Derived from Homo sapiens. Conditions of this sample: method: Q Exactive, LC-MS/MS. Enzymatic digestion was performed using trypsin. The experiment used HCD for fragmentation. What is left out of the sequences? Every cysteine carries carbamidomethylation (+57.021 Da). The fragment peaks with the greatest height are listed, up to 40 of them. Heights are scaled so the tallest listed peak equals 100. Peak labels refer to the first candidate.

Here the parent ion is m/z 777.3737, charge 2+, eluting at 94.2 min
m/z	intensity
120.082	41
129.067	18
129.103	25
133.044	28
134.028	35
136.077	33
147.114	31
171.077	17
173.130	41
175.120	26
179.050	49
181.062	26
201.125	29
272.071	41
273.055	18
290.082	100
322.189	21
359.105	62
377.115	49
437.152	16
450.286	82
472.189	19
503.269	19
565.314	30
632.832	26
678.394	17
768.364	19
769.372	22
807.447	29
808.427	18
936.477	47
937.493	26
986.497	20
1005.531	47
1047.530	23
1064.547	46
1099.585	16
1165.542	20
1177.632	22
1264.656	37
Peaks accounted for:
147.114 y1
450.286 y3
565.314 y4
678.394 y5
807.447 y6
936.477 y7
1064.547 y8
1177.632 y9
1264.656 y10
632.832 y10^2
290.082 b2
377.115 b3
129.103 y1-H2O
1047.530 y8-NH3
272.071 b2-H2O
273.055 b2-NH3
359.105 b3-H2O
472.189 b4-H2O
133.044 a1
768.364 parent-H2O^2
173.130 SL-CO internal
201.125 SL internal
120.082 F immonium
Top hit: CQ(+0.98)SLQEELDFRK
Reliability: 0.99
Mods: deamidation on Q2 | Elemental formula: C65H104N18O24S | Theoretical neutral mass: 1552.7192 Da | Error: +8.8 ppm | Protein's organism: Homo sapiens | Order not shown by the fragments: C1-Q2, F10-R11